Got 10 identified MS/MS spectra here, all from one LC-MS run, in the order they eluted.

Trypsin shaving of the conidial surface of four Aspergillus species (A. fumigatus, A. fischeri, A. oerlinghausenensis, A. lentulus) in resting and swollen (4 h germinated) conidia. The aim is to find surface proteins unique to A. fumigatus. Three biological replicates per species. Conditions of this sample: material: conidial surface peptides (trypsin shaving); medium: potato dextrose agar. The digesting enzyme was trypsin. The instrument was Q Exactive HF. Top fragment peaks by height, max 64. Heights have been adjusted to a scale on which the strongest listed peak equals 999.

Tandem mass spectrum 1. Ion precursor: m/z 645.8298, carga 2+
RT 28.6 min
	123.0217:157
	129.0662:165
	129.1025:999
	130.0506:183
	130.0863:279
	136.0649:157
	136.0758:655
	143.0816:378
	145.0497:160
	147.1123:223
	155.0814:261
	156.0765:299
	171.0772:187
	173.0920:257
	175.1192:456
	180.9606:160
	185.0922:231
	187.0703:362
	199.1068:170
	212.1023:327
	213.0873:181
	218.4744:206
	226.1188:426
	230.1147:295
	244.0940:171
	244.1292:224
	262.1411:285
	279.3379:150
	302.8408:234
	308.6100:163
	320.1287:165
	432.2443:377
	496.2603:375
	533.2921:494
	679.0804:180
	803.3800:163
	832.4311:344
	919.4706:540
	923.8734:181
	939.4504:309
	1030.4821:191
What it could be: {"AATQSGEITGIDK": "high"}
Calculated mass: 1289.6463 Da | Mass error: -1.0 ppm | Observed mass: 1289.645 Da
Labelled peaks:
  129.1025 y1-18
  919.4706 y9
  533.2921 y5
  226.1188 b3-18
  143.0816 b2
  432.2443 y4
  832.4311 y8
  262.1411 y2
  130.0863 y1-17
  244.1292 b3
  147.1123 y1

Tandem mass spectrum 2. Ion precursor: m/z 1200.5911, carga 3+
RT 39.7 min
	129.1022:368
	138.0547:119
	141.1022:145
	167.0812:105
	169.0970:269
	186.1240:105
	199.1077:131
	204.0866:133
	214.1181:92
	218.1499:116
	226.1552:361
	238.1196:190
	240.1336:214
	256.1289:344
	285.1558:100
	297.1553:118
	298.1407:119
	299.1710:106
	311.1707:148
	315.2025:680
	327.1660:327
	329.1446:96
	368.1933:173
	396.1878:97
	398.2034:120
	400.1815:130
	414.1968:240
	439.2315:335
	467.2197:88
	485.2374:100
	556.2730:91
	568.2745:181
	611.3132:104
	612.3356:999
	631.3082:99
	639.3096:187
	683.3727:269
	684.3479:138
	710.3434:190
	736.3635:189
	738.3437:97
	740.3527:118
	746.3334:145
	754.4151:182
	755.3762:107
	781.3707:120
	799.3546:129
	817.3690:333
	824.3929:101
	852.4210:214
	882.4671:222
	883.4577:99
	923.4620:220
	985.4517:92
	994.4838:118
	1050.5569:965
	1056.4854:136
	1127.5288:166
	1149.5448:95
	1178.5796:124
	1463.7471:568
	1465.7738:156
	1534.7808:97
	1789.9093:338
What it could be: {"SGKQTEDAPAAAGAEAANVAPSAAPTSQPAGAAAPAEPKA": "fairly high"}
Calculated mass: 3598.7499 Da | Mass error: +0.4 ppm | Observed mass: 3598.751 Da
Labelled peaks:
  612.3356 y6
  1050.5569 y12
  315.2025 y3
  1463.7471 y16
  226.1552 internal PK
  256.1289 b3-17
  1789.9093 y20
  439.2315 internal PAAAGA
  817.3690 b8
  327.1660 internal APSA
  683.3727 y7
  169.0970 internal AP
  414.1968 internal PTSQ
  882.4671 y10
  240.1336 internal APA
  754.4151 y8
  368.1933 internal PAAAG
  1127.5288 b12
  311.1707 internal APAA
  746.3334 b7
  141.1022 internal AP-28
  1056.4854 b11
  199.1077 internal PT
  400.1815 b8-18^2
  799.3546 b8-18
  298.1407 internal PAE
  297.1553 internal QPA
  218.1499 y2
  186.1240 internal GK
  285.1558 internal ANV
  485.2374 b5-17
  631.3082 b6
  1534.7808 y17
  329.1446 internal AGAE
  214.1181 internal NV
  985.4517 b10

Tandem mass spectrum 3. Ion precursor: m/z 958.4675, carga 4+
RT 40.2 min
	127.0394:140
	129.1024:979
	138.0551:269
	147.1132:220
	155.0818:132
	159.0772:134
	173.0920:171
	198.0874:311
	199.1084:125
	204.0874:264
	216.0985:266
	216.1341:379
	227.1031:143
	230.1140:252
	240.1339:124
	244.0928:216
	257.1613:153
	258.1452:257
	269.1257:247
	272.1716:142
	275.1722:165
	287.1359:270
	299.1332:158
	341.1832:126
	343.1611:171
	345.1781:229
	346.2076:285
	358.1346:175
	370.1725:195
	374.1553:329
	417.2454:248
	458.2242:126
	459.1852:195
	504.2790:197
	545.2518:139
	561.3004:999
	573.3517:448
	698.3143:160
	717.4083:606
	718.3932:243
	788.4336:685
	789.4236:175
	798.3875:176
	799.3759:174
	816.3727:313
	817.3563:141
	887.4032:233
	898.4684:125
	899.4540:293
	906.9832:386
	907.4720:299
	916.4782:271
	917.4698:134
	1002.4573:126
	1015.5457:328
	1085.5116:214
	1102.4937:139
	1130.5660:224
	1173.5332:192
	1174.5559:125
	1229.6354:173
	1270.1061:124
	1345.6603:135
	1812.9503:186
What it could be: {"SKEEAGDVANTATQSATGGQDPATAKDVDVQAGVGSAAQK": "fairly high"}
Calculated mass: 3829.8202 Da | Mass error: +5.4 ppm | Observed mass: 3829.841 Da
Labelled peaks:
  561.3004 y6
  129.1024 y1-18
  788.4336 y9
  906.9832 y19^2
  216.1341 b2
  1015.5457 y11
  816.3727 b8
  198.0874 internal NT-18
  899.4540 y10-17
  346.2076 y3
  916.4782 y10
  287.1359 internal ANT
  216.0985 internal NT
  258.1452 y2-17
  230.1140 internal TQ
  417.2454 y4
  269.1257 internal ANT-18
  887.4032 b9
  345.1781 b3
  1130.5660 y12
  147.1132 y1
  244.0928 internal QD
  504.2790 y5
  1173.5332 b12
  1812.9503 y19
  358.1346 internal GGQD
  1229.6354 y13
  343.1611 internal DVQ
  173.0920 b3^2
  275.1722 y2
  257.1613 y2-18
  1102.4937 b11
  545.2518 b5
  159.0772 internal SA
  341.1832 internal PATA
  458.2242 internal KEEA
  199.1084 b2-17
  898.4684 y10-18
  1270.1061 y27-18^2

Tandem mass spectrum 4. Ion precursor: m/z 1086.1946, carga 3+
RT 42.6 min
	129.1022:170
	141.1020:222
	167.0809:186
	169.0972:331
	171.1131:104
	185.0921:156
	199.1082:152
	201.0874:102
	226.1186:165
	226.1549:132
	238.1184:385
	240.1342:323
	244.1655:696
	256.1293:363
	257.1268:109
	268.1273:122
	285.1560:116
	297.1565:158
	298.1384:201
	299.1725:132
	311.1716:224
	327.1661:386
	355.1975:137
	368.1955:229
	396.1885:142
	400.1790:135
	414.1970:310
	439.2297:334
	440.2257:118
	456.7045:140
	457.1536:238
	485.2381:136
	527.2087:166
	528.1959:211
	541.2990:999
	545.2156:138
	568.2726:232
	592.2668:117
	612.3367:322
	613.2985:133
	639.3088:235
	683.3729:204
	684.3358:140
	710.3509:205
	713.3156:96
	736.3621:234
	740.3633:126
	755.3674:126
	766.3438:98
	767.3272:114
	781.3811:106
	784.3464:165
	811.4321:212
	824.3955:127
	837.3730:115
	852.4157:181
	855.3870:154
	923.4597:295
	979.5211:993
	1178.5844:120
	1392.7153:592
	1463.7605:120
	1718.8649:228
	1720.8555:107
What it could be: {"QTEDAPAAAGAEAANVAPSAAPTSQPAGAAAPAEPK": "fairly high"}
Calculated mass: 3255.5644 Da | Mass error: -0.7 ppm | Observed mass: 3255.562 Da
Labelled peaks:
  541.2990 y5
  979.5211 y11
  244.1655 y2
  1392.7153 y15
  327.1661 internal APSA
  238.1184 internal APS-18
  256.1293 internal APS
  439.2297 internal PAAAGA
  169.0972 internal AP
  240.1342 internal APA
  612.3367 y6
  414.1970 internal PTSQ
  457.1536 b4-17
  368.1955 internal PAAAG
  1718.8649 y19
  311.1716 internal APAA
  141.1020 internal AP-28
  811.4321 y9
  528.1959 b5-17
  683.3729 y7
  298.1384 internal PAE
  167.0809 internal PS-18
  129.1022 y1-18
  527.2087 b5-18
  784.3464 b8
  226.1186 internal QP
  297.1565 internal QPA
  185.0921 internal PS
  855.3870 b9
  199.1082 internal PT
  545.2156 b5
  355.1975 y3-18
  226.1549 y2-18
  1463.7605 y16
  285.1560 internal ANV
  837.3730 b9-18
  767.3272 b8-17
  257.1268 internal AAN
  171.1131 internal VA
  201.0874 internal AE
  766.3438 b8-18
  713.3156 b7

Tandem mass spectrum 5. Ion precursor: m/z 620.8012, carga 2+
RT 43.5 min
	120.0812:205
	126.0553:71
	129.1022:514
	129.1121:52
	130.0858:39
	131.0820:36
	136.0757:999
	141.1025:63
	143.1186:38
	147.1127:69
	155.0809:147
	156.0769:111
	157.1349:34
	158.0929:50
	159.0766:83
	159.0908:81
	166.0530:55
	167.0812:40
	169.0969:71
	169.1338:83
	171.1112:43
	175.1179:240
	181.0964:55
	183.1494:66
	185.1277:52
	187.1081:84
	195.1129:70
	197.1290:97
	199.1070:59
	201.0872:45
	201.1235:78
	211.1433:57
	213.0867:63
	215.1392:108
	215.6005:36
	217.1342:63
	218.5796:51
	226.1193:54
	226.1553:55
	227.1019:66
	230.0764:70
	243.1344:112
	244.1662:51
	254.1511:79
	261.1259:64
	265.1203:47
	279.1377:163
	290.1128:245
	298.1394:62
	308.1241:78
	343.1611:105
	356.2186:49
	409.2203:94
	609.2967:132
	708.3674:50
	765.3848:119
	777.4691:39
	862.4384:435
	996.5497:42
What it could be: {"GSYAPGVAESFR": "high"}
Calculated mass: 1239.5884 Da | Mass error: -0.4 ppm | Observed mass: 1239.588 Da
Labelled peaks:
  136.0757 imm. Y
  862.4384 y8
  290.1128 b3-18
  175.1179 y1
  120.0812 imm. F
  155.0809 internal PG
  609.2967 y5
  765.3848 y7
  409.2203 y3
  254.1511 internal PGV
  308.1241 b3
  169.0969 internal AP
  141.1025 internal AP-28
  226.1193 internal APG
  129.1121 imm. R
  158.0929 y1-17
  708.3674 y6
  201.0872 internal AE
  171.1112 internal VA
  143.1186 internal VA-28

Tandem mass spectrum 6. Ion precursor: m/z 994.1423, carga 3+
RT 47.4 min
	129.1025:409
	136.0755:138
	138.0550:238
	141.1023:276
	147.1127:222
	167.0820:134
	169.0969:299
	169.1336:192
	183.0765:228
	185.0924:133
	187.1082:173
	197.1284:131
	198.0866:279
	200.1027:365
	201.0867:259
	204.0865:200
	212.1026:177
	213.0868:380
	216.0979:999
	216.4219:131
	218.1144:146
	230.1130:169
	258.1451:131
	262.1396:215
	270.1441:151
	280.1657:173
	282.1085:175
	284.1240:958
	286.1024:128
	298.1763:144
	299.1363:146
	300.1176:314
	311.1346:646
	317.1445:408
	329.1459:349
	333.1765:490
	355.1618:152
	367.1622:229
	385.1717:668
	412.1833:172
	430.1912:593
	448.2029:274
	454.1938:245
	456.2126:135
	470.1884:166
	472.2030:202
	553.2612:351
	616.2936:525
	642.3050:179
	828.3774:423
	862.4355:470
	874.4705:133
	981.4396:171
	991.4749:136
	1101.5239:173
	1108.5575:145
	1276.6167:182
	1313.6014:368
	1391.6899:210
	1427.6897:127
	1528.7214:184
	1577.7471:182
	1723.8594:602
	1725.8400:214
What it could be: {"(ac)-ASQTPADTSVAADPVTLPDRSQNPADADK": "fairly high"}
Calculated mass: 2979.4058 Da | Mass error: -0.2 ppm | Observed mass: 2979.405 Da
Labelled peaks:
  284.1240 internal PAD
  385.1717 internal TPAD
  311.1346 b3-18
  1723.8594 y16
  430.1912 b4
  616.2936 y6
  333.1765 y3
  862.4355 y16^2
  129.1025 y1-18
  317.1445 internal SQT
  1313.6014 y12
  329.1459 b3
  448.2029 y4
  201.0867 b2
  183.0765 b2-18
  147.1127 y1
  262.1396 y2
  472.2030 internal PADTS
  1101.5239 y10
  280.1657 internal PVT-18
  412.1833 b4-18
  470.1884 internal PADAD
  355.1618 internal AADP
  270.1441 internal TPA
  299.1363 internal SQT-18
  298.1763 internal PVT
  258.1451 internal SVA

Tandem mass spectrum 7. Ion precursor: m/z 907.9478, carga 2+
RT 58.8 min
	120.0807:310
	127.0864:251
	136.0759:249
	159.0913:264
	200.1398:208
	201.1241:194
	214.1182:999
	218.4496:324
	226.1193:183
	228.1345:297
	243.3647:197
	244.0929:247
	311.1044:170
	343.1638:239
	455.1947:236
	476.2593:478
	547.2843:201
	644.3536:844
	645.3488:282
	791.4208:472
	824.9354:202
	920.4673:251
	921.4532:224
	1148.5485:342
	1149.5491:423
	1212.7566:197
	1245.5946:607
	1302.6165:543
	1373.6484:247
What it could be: {"VNIDAGPPMEFPAPFGR": "high"}
Calculated mass: 1813.8821 Da | Mass error: -0.6 ppm | Observed mass: 1813.881 Da
Labelled peaks:
  214.1182 b2
  644.3536 y6
  1245.5946 y11
  1302.6165 y12
  476.2593 y4
  791.4208 y7
  1149.5491 y10+i
  1148.5485 y10
  120.0807 imm. F
  228.1345 internal NI
  920.4673 y8
  1373.6484 y13
  244.0929 internal DAG
  455.1947 internal PPME
  200.1398 internal NI-28
  226.1193 internal AGP

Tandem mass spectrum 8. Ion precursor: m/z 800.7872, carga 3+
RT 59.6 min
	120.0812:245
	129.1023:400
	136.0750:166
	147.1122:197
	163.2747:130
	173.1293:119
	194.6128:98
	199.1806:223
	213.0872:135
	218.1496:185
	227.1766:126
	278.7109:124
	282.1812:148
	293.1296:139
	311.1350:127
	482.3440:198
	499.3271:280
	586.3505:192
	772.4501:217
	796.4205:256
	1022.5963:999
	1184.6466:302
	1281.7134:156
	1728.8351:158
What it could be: {"LLVRLPSQDPPPDTVSVSPALAK": "fairly high"}
Calculated mass: 2399.3424 Da | Mass error: -1.1 ppm | Observed mass: 2399.340 Da
Labelled peaks:
  1022.5963 b9
  129.1023 y1-18
  1184.6466 y12
  499.3271 y5
  199.1806 a2
  772.4501 y8
  482.3440 b4
  147.1122 y1
  586.3505 y6
  218.1496 y2
  1281.7134 y13
  282.1812 internal PAL
  213.0872 internal DP
  227.1766 b2

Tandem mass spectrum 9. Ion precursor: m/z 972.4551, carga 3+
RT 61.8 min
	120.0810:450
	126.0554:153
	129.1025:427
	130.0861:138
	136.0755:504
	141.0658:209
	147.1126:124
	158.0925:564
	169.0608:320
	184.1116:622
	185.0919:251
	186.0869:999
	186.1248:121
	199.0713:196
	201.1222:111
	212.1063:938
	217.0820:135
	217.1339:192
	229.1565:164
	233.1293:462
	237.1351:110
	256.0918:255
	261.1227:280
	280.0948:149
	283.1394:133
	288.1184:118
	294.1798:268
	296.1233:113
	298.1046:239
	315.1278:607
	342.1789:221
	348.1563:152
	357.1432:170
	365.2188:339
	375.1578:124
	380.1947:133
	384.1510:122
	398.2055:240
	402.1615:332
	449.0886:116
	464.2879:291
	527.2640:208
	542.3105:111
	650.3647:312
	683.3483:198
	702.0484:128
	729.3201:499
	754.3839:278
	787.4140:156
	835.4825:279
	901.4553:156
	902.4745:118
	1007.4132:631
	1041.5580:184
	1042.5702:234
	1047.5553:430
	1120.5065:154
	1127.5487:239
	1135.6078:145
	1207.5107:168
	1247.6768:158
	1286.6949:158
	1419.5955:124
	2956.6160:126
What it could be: {"NAESPYPPFGGASDYDLSPDGKWVAFK": "fairly high"}
Calculated mass: 2914.3450 Da | Mass error: -0.5 ppm | Observed mass: 2914.343 Da
Labelled peaks:
  186.0869 b2
  315.1278 b3
  158.0925 a2
  136.0755 imm. Y
  233.1293 internal PY-28
  120.0810 imm. F
  1047.5553 y9
  129.1025 y1-18
  365.2188 y3
  402.1615 b4
  169.0608 b2-17
  650.3647 y5
  464.2879 y4
  261.1227 internal PY
  835.4825 y7
  754.3839 y13-18^2
  294.1798 y2
  185.0919 internal SP
  398.2055 internal PDGK
  1127.5487 y21^2
  298.1046 b3-17
  342.1789 internal PPF
  527.2640 internal PPFGGA
  683.3483 internal PDGKWV
  199.0713 internal ES-18
  1247.6768 y11
  348.1563 internal SPY
  130.0861 y1-17
  217.0820 internal ES
  147.1126 y1
  384.1510 b4-18
  186.1248 internal GK
  288.1184 internal AES
  201.1222 internal LS

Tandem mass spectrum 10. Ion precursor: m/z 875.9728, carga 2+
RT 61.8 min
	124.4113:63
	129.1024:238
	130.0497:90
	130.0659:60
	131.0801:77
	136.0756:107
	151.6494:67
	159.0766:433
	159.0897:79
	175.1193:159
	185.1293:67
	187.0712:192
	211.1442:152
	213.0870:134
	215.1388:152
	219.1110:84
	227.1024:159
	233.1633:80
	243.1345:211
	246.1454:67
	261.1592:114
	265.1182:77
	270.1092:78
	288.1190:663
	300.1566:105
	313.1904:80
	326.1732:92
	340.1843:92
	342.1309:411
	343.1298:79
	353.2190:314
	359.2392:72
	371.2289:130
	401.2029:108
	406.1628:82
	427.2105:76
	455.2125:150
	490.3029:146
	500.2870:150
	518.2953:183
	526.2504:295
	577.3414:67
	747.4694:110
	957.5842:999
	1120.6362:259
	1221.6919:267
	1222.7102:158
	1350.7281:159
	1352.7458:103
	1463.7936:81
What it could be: {"TGEIETYPLFLQAIR": "high"}
Calculated mass: 1749.9301 Da | Mass error: +0.5 ppm | Observed mass: 1749.931 Da
Labelled peaks:
  957.5842 y8
  288.1190 b3
  159.0766 b2
  1221.6919 y10
  1120.6362 y9
  243.1345 internal EI
  187.0712 internal GE
  175.1193 y1
  1350.7281 y11
  211.1442 internal PL
  215.1388 internal EI-28
  261.1592 internal LF
  401.2029 b4
  136.0756 imm. Y
  300.1566 internal GEI
  233.1633 internal LF-28
  270.1092 b3-18
  265.1182 internal TY
  131.0801 a2
  359.2392 y3
  185.1293 internal AI